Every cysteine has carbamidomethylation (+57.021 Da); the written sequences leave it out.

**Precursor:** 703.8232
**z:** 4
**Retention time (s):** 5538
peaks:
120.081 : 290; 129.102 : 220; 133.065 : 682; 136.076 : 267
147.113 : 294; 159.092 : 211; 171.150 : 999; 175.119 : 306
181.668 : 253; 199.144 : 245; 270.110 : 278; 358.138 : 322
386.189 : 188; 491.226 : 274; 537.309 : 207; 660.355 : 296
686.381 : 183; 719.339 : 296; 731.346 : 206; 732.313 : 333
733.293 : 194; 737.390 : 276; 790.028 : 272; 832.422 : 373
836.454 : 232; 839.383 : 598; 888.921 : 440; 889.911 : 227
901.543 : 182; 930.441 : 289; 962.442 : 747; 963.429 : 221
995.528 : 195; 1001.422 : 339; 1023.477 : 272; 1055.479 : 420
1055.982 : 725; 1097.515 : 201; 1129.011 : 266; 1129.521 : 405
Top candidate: VVDNQFWM(ox)VSEHGEHSDYVYNIK - strong, 90%
Theoretical neutral mass: 2811.2599 Da | Precursor error: +1.4 ppm | Bonds covered: 9 of 22 | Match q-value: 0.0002 | Source protein: Conserved protein (Rv1871c, P95144) | Protein positions: 51-73 | Precursor neutral mass: 2811.264 Da
Peak annotations: Imm-F (120.08); y1-H2O (129.10); Imm-Y (136.08); y1 (147.11); Imm-W (159.09); a2 (171.15); b2 (199.14); internal DNQ (358.14); y4 (537.31); y12++ (731.35); y14++ (839.38); y15++ (888.92); y16-CH4SO++ (930.44); y16++ (962.44); y17-CH4SO++ (1023.48); y17++ (1055.48); y17++ isotope (1055.98); y18++ (1129.01); y18++ isotope (1129.52)

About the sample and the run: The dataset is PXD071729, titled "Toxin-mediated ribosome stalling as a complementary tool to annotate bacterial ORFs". This one is from Mycobacterium tuberculosis H37Rv. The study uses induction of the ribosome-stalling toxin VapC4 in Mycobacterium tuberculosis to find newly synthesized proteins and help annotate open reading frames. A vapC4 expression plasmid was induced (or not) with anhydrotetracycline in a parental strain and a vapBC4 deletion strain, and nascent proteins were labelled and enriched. Digested with trypsin. Recorded on Orbitrap Eclipse.